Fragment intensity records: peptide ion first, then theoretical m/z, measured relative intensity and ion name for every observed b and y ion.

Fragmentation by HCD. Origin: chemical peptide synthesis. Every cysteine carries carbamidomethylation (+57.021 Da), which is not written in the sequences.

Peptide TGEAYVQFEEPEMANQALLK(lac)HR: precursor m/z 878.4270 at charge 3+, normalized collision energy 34
159.0764 / 48 (b2)
175.1190 / 97 (y1)
288.1190 / 68 (b3)
312.1779 / 32 (y2)
359.1561 / 37 (b4)
512.2939 / 48 (y3)
522.2195 / 17 (b5)
625.3780 / 42 (y4)
738.4621 / 41 (y5)
740.3904 / 34 (y12++)
809.4992 / 53 (y6)
937.5578 / 33 (y7)
1051.6007 / 48 (y8)
1122.6378 / 45 (y9)
1253.6783 / 24 (y10)
1382.7209 / 10 (y11)
1479.7737 / 100 (y12)
1608.8163 / 18 (y13)
1737.8589 / 11 (y14)

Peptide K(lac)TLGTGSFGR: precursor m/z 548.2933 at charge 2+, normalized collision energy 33
175.1190 / 7 (y1)
232.1404 / 3 (y2)
302.1711 / 20 (b2)
379.2088 / 3 (y3)
415.2551 / 7 (b3)
448.2352 / 2 (y9++)
466.2408 / 4 (y4)
472.2766 / 1 (b4)
523.2623 / 19 (y5)
573.3243 / 1 (b5)
624.3100 / 17 (y6)
681.3315 / 71 (y7)
794.4155 / 100 (y8)
895.4632 / 42 (y9)

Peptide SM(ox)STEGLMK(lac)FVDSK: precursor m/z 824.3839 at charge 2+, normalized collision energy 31
147.1128 / 31 (y1)
234.1448 / 69 (y2)
235.0747 / 100 (b2)
322.1067 / 15 (b3)
349.1718 / 48 (y3)
423.1544 / 1 (b4)
448.2402 / 21 (y4)
552.1970 / 2 (b5)
595.3086 / 46 (y5)
609.2184 / 1 (b6)
613.3103 / 10 (y10++)
722.3026 / 4 (b7)
780.8679 / 1 (y13++)
795.4247 / 21 (y6)
853.3430 / 1 (b8)
926.4652 / 42 (y7)
1039.5492 / 13 (y8)
1096.5707 / 40 (y9)
1225.6133 / 25 (y10)
1299.5959 / 1 (b11)
1326.6610 / 7 (y11)
1413.6930 / 34 (y12)

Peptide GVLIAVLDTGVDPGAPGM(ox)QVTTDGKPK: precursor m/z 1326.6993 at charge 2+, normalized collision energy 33
147.1128 / 21 (y1)
244.1656 / 47 (y2)
270.1812 / 100 (b3)
383.2653 / 40 (b4)
454.3024 / 75 (b5)
553.3708 / 55 (b6)
666.4549 / 19 (b7)
746.4043 / 29 (y7)
1274.6409 / 26 (y12)
1499.7522 / 37 (y15)

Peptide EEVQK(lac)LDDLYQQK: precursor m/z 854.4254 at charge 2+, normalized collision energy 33
147.1128 / 40 (y1)
259.0925 / 100 (b2)
275.1714 / 26 (y2)
358.1609 / 24 (b3)
403.2299 / 23 (y3)
486.2195 / 11 (b4)
566.2933 / 34 (y4)
679.3774 / 15 (y5)
686.3356 / 14 (b5)
794.4043 / 18 (y6)
909.4312 / 55 (y7)
1022.5153 / 53 (y8)
1222.6313 / 18 (y9)

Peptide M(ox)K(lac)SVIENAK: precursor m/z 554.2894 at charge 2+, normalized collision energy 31
147.1128 / 30 (y1)
218.1499 / 23 (y2)
287.6634 / 1 (y5++)
332.1928 / 25 (y3)
348.1588 / 43 (b2)
388.6966 / 1 (b6++)
435.1908 / 10 (b3)
461.2354 / 41 (y4)
480.7717 / 6 (y8++)
481.2366 / 1 (b8++)
534.2592 / 5 (b4)
574.3195 / 43 (y5)
647.3433 / 5 (b5)
673.3879 / 30 (y6)
760.4199 / 100 (y7)
776.3859 / 2 (b6)
890.4288 / 2 (b7)
960.5360 / 11 (y8)
961.4659 / 1 (b8)

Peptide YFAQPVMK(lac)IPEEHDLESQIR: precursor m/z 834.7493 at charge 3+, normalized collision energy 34
175.1190 / 43 (y1)
288.2030 / 4 (y2)
311.1390 / 45 (b2)
382.1761 / 14 (b3)
499.2567 / 3 (y8++)
503.2936 / 5 (y4)
510.2347 / 4 (b4)
676.8257 / 17 (y11++)
733.3677 / 6 (y12++)
745.4203 / 8 (y6)
860.4472 / 12 (y7)
898.9460 / 6 (y14++)
948.4802 / 3 (y15++)
997.0066 / 5 (y16++)
997.5061 / 18 (y8)
1126.5487 / 8 (y9)
1352.6440 / 100 (y11)
1465.7281 / 10 (y12)
1665.8442 / 3 (y13)

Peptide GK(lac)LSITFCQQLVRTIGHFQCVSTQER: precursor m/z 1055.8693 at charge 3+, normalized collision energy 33
175.1190 / 14 (y1)
258.1448 / 17 (b2)
371.2289 / 1 (b3)
458.2609 / 100 (b4)
571.3450 / 14 (b5)
620.2998 / 1 (y5)
672.3926 / 4 (b6)
719.3682 / 4 (y6)
1354.6735 / 1 (y22++)
1554.7896 / 12 (y25++)